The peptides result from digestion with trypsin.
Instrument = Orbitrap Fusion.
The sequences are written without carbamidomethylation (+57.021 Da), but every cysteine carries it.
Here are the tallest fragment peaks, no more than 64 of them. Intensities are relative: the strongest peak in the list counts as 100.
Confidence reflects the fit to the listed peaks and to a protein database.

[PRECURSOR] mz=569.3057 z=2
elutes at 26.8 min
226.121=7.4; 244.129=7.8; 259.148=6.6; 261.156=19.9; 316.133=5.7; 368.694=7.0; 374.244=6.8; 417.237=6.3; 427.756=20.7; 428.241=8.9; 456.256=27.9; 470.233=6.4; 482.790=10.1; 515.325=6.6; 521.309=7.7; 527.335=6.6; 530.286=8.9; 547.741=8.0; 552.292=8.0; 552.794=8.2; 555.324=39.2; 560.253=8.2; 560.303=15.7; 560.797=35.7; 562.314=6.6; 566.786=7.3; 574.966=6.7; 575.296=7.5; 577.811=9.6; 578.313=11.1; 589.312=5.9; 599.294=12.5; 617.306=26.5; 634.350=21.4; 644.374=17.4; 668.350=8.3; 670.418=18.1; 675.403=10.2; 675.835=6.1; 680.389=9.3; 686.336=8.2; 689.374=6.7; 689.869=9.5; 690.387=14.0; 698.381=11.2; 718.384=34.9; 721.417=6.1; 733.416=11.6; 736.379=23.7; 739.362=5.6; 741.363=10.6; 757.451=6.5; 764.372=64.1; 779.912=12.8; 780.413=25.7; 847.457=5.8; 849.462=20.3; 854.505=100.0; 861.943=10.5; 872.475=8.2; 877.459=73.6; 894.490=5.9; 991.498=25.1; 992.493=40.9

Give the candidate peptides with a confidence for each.
MRELSFLNK
Assignment confidence: strong, 95%
Alternatives: none found

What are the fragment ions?
y2-17 at 244.129, y2 at 261.156, y3 at 374.244, y4 at 521.309, b4 at 530.286, precursor-18^2+ at 560.303, precursor-17^2+ at 560.797, a5 at 589.312, b5-18 at 599.294, b5 at 617.306, y6 at 721.417, a6 at 736.379, b6 at 764.372, a7 at 849.462, b7 at 877.459, b8 at 991.498

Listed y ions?
y2, y3, y4 and y6.

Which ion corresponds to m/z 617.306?
The ion b5 gives the peak at m/z 617.306; it corresponds to the first 5 residues (MRELS), charge 1+.

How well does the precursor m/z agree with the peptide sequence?
Using the theoretical m/z of 569.3079, one obtains an error of -3.8 ppm.